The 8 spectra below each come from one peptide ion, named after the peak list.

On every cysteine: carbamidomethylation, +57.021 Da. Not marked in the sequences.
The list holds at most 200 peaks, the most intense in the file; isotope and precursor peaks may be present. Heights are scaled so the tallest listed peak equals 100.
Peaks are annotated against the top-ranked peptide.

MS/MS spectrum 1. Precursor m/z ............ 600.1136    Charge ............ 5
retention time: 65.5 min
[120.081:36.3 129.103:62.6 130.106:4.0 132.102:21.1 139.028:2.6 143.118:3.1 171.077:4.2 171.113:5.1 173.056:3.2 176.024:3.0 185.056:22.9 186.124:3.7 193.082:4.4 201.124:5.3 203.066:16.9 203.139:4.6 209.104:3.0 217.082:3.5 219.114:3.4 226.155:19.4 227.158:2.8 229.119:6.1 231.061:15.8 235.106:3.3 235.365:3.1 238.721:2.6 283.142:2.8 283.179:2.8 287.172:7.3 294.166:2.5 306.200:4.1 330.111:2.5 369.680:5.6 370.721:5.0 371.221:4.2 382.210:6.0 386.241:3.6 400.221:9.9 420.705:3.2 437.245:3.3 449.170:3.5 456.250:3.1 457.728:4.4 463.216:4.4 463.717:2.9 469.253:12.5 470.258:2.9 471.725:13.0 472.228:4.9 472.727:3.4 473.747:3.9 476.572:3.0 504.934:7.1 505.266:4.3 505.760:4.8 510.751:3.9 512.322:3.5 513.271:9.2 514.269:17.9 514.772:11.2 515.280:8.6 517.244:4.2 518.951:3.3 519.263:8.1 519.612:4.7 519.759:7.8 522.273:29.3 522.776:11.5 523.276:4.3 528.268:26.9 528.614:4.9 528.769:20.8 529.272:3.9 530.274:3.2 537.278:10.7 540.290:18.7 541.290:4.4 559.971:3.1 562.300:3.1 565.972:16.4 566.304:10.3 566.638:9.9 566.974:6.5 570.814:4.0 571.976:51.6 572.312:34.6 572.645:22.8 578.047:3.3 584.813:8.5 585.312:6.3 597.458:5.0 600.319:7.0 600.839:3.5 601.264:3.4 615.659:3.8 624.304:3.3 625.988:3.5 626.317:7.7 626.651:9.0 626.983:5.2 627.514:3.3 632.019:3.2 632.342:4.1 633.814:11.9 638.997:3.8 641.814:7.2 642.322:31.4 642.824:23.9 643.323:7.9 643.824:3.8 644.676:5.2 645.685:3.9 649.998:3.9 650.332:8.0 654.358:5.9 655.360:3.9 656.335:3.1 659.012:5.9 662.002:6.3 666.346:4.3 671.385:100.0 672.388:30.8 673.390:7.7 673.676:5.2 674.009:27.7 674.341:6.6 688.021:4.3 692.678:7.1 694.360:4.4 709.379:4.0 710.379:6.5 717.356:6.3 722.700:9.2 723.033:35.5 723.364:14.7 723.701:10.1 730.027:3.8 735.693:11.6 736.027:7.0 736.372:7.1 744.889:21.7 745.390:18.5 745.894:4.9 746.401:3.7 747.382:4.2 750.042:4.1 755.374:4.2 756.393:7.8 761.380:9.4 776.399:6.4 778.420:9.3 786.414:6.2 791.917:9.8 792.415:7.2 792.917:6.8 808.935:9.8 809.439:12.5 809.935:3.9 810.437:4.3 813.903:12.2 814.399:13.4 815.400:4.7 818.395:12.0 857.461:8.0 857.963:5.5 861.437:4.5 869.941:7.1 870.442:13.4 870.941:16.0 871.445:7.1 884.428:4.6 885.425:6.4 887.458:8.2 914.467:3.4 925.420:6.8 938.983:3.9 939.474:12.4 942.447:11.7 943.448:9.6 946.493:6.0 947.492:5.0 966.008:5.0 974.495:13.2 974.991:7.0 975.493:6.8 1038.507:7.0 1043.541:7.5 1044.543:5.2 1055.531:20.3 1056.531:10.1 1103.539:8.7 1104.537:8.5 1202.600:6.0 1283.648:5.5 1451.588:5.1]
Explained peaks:
- y1 +L, 132.102
- y2 +A, 203.139
- y6, 671.385
- y7 +D, 786.414
- y8 +T, 887.458
- y9 +S, 974.495
- y10 +E, 1103.539
- y11 +V, 1202.600
- y13++ +GK, 694.360
- y14++ +T, 744.889
- y15++ +K, 808.935
- y16++ +P, 857.461
- y16+++, 571.976
- b2 +DG, 173.056
- b4 +KV, 400.221
- b5 +H, 537.278
- b6 +S, 624.304
- b7++ +N, 369.680
- b8 +F, 885.425
- b9 +G, 942.447
- b9++, 471.725
- b10 +L, 1055.531
- b10++, 528.268
- b11++ +I, 584.813
- b12 +D, 1283.648
- b12++, 642.322
- b18+++, 632.019
- y6-NH3, 654.358
- y8-NH3, 870.442
- y14-NH3++, 736.372
- b3-H2O, 283.142
- b4-H2O, 382.210
- b5-H2O, 519.263
- b9-NH3, 925.420
- b9-NH3++, 463.216
- b10-NH3, 1038.507
- b12-NH3++, 633.814
- int. GL-CO, 143.118
- int. GL, 171.113
- int. GK, 186.124
- int. ID-CO, 201.124
- int. ES, 217.082
- int. PK, 226.155
- int. ID, 229.119
- int. KTG, 287.172
- int. TGKV, 386.241
- int. PRTN, 469.253
- int. PKTGK, 512.322
- int. PRTNA, 540.290
- Imm-F, 120.081
- int. PK iso1, 227.158
- b9-NH3++ iso1, 463.717
- int. PRTN iso1, 470.258
- b9++ iso1, 472.228
- b9++ iso2, 472.727
- b10++ iso1, 528.769
- b10++ iso2, 529.272
- int. PRTNA iso1, 541.290
- y16+++ iso1, 572.312
- y16+++ iso2, 572.645
- b11++ iso1, 585.312
- b12++ iso1, 642.824
- b12++ iso2, 643.323
- b12++ iso3, 643.824
- y6-NH3 iso1, 655.360
- y6 iso1, 672.388
- y6 iso2, 673.390
- y14++ iso1, 745.390
- y14++ iso2, 745.894
- y14++ iso3, 746.401
- y15++ iso1, 809.439
- y15++ iso2, 809.935
- y15++ iso3, 810.437
- y16++ iso1, 857.963
- y8-NH3 iso1, 871.445
- b9 iso1, 943.448
- y9 iso1, 975.493
- b10 iso1, 1056.531
- y10 iso1, 1104.537
Proposed sequence: DGKVHSNFGLIDPKTGKVESTDPRTNAL
Posterior probability: 0.99
From protein: Protein 4.1 homolog isoform X1 (LOC113494423, A0A7E5VJS5)
Residues: 1256-1283
Organism: Trichoplusia ni

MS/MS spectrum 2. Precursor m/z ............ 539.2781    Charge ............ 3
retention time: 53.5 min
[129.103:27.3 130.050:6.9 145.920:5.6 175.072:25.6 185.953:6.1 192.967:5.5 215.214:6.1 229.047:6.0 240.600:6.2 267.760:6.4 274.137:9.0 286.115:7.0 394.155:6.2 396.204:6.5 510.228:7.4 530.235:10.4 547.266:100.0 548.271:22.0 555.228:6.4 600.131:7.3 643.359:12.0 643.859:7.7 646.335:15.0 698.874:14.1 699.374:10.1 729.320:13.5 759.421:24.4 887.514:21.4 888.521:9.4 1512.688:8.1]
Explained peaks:
- y5, 547.266
- y5++, 274.137
- y6 +V, 646.335
- y7 +I, 759.421
- y8 +K, 887.514
- y12++, 643.359
- b7, 729.320
- y5-NH3, 530.235
- y13-NH3++, 698.874
- a2, 175.072
- int. GNN, 286.115
- y5 iso1, 548.271
- y12++ iso1, 643.859
- y13-NH3++ iso1, 699.374
- y8 iso1, 888.521
Proposed sequence: DSQGNNIKIVPMSRG
Posterior probability: 0.90
From protein: Ataxin-10 (LOC113491816, A0A7E5V937)
Residues: 779-793
Organism: Trichoplusia ni

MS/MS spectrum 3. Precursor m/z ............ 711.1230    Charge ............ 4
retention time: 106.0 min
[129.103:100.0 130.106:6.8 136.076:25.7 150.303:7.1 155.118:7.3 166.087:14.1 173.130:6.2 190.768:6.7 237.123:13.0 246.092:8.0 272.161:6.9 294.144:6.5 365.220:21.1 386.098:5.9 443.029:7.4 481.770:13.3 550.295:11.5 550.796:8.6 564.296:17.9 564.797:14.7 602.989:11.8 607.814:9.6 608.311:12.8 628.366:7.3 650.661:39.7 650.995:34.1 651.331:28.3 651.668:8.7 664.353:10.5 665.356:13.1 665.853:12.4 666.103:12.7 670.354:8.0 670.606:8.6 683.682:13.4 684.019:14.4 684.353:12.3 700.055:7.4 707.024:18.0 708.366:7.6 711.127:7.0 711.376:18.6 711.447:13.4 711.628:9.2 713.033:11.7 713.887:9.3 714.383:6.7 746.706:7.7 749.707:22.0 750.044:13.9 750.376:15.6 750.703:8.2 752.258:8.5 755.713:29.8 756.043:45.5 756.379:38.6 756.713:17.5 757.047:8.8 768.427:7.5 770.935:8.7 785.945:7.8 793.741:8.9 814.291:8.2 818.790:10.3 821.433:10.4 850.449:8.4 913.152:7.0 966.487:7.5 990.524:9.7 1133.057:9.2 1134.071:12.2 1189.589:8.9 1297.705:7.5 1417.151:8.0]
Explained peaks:
- y1 +F, 166.087
- y2 +A, 237.123
- y3 +K, 365.220
- y13++, 708.366
- b9, 990.524
- b10++ +H, 564.296
- b11++ +S, 607.814
- b12++ +L, 664.353
- b13++ +V, 713.887
- b18+++, 650.661
- b19+++ +V, 683.682
- b21++ +SE, 1133.057
- b21+++, 755.713
- b22++ +L, 1189.589
- b18-H2O++, 966.487
- parent++++, 711.127
- b10++ iso1, 564.797
- b11++ iso1, 608.311
- b18+++ iso1, 650.995
- b18+++ iso2, 651.331
- b18+++ iso3, 651.668
- b19+++ iso1, 684.019
- b19+++ iso2, 684.353
- parent++++ iso1, 711.376
- parent++++ iso2, 711.628
- b13++ iso1, 714.383
- b21+++ iso1, 756.043
- b21+++ iso2, 756.379
- b21+++ iso3, 756.713
Proposed sequence: DARMKAFGLHSLVVDGHDVSELVKAF
Posterior probability: 0.90
From protein: transketolase (LOC113499721, A0A7E5W6G7)
Residues: 200-225
Organism: Trichoplusia ni

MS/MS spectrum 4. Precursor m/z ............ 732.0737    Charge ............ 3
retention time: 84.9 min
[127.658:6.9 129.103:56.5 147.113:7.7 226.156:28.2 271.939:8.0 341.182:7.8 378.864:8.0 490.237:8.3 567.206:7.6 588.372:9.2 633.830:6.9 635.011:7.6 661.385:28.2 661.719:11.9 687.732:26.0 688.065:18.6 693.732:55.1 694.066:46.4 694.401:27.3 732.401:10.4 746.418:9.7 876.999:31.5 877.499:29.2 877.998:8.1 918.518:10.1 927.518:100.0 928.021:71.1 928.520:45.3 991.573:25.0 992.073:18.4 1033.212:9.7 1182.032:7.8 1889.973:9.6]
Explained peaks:
- y1 +K, 147.113
- y5, 588.372
- y16++, 876.999
- y17++ +T, 927.518
- y18++ +K, 991.573
- y18+++, 661.385
- y19+++ +P, 693.732
- b3 +DPK, 341.182
- y1-H2O, 129.103
- y17-H2O++, 918.518
- int. PK, 226.156
- y18+++ iso1, 661.719
- y19+++ iso1, 694.066
- y19+++ iso2, 694.401
- y16++ iso1, 877.499
- y16++ iso2, 877.998
- y17++ iso1, 928.021
- y17++ iso2, 928.520
- y18++ iso1, 992.073
Proposed sequence: DPKTGEILRGEEAPLLSQLK
Posterior probability: 0.90
From protein: ATP-dependent helicase brm (LOC113492515, A0A7E5VBY5)
Residues: 746-765
Organism: Trichoplusia ni

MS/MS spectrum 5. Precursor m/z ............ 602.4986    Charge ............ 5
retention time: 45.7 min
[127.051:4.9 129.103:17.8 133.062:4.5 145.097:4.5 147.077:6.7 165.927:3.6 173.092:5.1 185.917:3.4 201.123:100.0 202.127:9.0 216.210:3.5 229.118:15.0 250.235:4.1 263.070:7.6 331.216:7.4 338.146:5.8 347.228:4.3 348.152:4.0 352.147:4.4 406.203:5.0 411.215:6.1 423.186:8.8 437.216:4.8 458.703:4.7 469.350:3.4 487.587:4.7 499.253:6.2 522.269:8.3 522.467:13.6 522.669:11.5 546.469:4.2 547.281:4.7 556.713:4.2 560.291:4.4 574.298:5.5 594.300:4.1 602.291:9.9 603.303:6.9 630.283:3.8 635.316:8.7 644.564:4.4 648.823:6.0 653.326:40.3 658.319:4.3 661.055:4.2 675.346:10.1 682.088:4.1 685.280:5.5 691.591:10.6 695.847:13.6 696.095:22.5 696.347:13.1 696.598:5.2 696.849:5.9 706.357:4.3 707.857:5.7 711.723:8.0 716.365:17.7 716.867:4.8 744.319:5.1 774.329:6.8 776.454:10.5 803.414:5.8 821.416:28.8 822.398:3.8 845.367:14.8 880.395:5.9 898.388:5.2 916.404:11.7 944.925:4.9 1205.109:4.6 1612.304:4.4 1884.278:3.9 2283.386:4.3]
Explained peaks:
- y3 +KIS, 347.228
- y6++ +SVK, 331.216
- y7 +D, 776.454
- y10++ +DEV, 560.291
- y12++ +TE, 675.346
- y14++ +KQ, 803.414
- b2 +DI, 229.118
- b6, 630.283
- b7 +N, 744.319
- a2, 201.123
- int. VKKI, 469.350
- a2 iso1, 202.127
Proposed sequence: DIGNTENQKQTSSKQTEDEVDSVKKIS
Posterior probability: 0.90
From protein: Zinc finger CCHC domain-containing protein 8 homolog (LOC113491755, A0A7E5V8V2)
Residues: 88-114
Organism: Trichoplusia ni

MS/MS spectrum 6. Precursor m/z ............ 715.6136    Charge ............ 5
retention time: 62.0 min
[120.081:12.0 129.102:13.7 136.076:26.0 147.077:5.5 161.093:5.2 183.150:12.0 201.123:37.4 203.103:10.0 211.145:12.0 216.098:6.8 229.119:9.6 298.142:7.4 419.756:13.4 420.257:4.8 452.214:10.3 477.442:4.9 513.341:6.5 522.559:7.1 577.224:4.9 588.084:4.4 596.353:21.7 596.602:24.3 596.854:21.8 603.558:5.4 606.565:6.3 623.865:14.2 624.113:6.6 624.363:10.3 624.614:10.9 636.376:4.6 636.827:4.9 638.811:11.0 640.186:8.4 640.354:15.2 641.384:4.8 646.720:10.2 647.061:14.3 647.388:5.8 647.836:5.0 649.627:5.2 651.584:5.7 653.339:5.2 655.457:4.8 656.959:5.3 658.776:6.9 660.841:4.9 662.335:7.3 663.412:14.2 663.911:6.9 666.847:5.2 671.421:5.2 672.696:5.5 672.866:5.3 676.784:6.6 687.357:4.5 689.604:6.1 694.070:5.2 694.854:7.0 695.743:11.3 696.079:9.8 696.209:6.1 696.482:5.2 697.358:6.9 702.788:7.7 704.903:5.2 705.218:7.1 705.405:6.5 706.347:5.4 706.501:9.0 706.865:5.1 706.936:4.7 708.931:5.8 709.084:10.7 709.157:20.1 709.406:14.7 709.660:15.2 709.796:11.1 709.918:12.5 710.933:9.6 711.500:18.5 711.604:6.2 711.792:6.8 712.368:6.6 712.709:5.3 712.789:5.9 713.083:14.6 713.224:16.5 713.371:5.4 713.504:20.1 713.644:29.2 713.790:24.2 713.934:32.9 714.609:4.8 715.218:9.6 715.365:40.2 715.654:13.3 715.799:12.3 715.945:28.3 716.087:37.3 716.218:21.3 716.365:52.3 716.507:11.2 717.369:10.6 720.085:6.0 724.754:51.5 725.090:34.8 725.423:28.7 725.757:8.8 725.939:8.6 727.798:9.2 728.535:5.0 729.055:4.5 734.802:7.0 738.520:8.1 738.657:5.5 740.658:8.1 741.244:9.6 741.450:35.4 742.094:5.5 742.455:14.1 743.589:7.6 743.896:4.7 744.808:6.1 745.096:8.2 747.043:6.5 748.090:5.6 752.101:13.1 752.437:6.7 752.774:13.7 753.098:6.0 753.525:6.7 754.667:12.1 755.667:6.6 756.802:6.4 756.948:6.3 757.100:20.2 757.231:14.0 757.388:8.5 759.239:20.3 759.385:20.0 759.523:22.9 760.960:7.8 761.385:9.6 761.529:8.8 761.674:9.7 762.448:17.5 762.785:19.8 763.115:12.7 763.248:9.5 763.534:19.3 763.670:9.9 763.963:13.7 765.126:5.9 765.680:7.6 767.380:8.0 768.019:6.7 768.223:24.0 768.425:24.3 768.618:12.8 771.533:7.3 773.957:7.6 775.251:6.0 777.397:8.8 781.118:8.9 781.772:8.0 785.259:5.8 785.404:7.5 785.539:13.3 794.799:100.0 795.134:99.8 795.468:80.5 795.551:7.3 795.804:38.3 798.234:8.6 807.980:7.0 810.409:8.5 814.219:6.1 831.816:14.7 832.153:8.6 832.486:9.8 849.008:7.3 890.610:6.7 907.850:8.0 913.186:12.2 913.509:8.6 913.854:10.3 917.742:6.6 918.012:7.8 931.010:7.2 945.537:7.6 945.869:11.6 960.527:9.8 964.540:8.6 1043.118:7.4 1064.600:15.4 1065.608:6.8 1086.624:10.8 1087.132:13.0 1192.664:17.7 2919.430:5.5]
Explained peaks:
- y13++, 663.412
- y19+++, 646.720
- y20++ +F, 1043.118
- y20+++, 695.743
- y21++ +S, 1086.624
- y21+++, 724.754
- y22+++ +L, 762.448
- y23+++ +P, 794.799
- b2 +DI, 229.119
- b7, 741.450
- b8++ +P, 419.756
- b10 +PE, 1064.600
- b11 +Q, 1192.664
- y1-H2O, 129.102
- b3-H2O, 298.142
- b18-H2O++, 931.010
- a2, 201.123
- int. AGS, 216.098
- int. PPEQ, 452.214
- Imm-F, 120.081
- b8++ iso1, 420.257
- y13++ iso1, 663.911
- y20+++ iso1, 696.079
- y21+++ iso1, 725.090
- y21+++ iso2, 725.423
- y21+++ iso3, 725.757
- b7 iso1, 742.455
- y22+++ iso1, 762.785
- y22+++ iso2, 763.115
- y23+++ iso1, 795.134
- y23+++ iso2, 795.468
- y23+++ iso3, 795.804
- b10 iso1, 1065.608
- y21++ iso1, 1087.132
Proposed sequence: DISLKIAPPEQPLSFGGKNKQAAGSKKVAGRPRK
Posterior probability: 0.90
From protein: Retinoblastoma-binding protein 5 homolog isoform X1 (LOC113497260, A0A7E5VW76)
Residues: 449-482
Organism: Trichoplusia ni

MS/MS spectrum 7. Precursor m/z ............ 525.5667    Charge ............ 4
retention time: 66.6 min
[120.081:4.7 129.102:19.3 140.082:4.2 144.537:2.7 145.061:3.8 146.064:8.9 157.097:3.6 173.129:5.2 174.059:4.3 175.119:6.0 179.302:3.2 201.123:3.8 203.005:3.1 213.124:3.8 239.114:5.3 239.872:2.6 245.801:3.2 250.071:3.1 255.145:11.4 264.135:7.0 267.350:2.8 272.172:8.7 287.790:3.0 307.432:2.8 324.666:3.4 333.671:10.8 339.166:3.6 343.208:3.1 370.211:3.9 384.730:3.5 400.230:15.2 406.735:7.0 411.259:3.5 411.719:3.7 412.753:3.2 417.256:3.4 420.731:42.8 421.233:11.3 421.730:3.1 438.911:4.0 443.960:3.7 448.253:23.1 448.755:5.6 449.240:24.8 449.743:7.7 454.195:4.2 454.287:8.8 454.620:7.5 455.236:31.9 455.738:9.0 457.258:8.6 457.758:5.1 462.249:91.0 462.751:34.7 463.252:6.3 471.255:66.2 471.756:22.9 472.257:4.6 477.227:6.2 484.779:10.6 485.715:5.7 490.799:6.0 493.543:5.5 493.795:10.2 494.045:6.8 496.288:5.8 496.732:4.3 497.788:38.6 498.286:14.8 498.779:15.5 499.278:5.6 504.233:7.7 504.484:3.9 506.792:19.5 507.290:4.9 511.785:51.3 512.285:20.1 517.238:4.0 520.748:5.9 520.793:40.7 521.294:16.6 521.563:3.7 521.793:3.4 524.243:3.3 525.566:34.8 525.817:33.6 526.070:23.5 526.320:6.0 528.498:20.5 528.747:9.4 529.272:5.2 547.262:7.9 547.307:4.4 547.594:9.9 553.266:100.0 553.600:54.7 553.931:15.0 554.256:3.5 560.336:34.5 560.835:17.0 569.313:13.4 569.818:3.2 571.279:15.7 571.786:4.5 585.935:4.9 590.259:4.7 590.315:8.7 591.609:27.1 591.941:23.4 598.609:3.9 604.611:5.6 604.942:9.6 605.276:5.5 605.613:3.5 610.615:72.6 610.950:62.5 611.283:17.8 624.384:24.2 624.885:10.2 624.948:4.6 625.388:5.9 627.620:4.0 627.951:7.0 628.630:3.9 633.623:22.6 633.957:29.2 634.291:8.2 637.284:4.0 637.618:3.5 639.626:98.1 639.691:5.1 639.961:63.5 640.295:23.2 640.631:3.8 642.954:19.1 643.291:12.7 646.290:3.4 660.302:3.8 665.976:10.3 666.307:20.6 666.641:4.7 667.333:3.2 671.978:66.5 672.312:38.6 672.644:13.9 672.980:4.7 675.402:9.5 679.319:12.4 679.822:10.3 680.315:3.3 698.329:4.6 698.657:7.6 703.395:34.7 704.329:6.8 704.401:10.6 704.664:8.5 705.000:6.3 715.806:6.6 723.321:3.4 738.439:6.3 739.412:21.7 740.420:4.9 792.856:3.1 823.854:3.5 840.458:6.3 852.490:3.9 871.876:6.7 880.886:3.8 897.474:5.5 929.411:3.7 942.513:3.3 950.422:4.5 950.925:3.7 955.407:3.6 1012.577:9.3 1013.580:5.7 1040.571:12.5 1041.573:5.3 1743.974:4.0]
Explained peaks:
- y9++, 560.336
- y11+++ +IK, 454.287
- y12++ +D, 738.439
- b4, 496.288
- b5 +K, 624.384
- b6 +D, 739.412
- b6++, 370.211
- b7 +I, 852.490
- b8++ +K, 490.799
- y1-H2O, 129.102
- parent++++, 525.566
- Imm-F, 120.081
- y11+++ iso1, 454.620
- parent++++ iso1, 525.817
- parent++++ iso2, 526.070
- parent++++ iso3, 526.320
- y9++ iso1, 560.835
- b5 iso1, 625.388
- b6 iso1, 740.420
Proposed sequence: PREIKDIKDFLLTARRK
Posterior probability: 0.90
From protein: Large ribosomal subunit protein eL38 (LOC113508086, A0A7E5X2F8)
Residues: 2-18
Organism: Trichoplusia ni

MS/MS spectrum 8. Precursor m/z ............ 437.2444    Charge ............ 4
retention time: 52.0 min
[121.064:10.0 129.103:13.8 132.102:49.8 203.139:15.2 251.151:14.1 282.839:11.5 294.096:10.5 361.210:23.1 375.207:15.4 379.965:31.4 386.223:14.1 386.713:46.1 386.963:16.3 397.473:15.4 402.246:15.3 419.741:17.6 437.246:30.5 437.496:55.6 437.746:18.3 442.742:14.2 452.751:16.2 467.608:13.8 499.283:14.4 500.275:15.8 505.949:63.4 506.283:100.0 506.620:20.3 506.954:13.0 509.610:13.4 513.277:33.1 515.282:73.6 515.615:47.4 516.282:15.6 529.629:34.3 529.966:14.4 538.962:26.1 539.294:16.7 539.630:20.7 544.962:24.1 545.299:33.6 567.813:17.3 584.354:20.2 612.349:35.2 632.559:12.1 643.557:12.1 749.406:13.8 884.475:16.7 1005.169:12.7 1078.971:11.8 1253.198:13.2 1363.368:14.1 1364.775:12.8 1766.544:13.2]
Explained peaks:
- y1 +L, 132.102
- y2 +A, 203.139
- y7, 884.475
- y7++, 442.742
- y8++ +L, 499.283
- y9++ +H, 567.813
- b4, 513.277
- b5 +V, 612.349
- b6 +H, 749.406
- b6++, 375.207
- b12+++, 515.282
- b13+++ +A, 538.962
- a5, 584.354
- parent++++, 437.246
- parent++++ iso1, 437.496
- parent++++ iso2, 437.746
- b12+++ iso1, 515.615
- b13+++ iso1, 539.294
- b13+++ iso2, 539.630
Proposed sequence: DRLQVHLKERMHAL
Posterior probability: 0.90
From protein: Liprin-alpha-1 isoform X1 (LOC113500255, A0A7E5W8E7)
Residues: 455-468
Organism: Trichoplusia ni

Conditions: Sampled organism(s): Trichoplusia ni. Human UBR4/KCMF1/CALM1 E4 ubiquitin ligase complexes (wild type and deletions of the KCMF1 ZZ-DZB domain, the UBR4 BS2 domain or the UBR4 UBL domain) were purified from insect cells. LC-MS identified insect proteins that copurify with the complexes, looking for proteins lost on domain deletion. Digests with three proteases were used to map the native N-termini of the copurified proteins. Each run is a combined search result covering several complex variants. The peptides result from digestion with Asp-N. These are HCD spectra acquired on Orbitrap Exploris 480.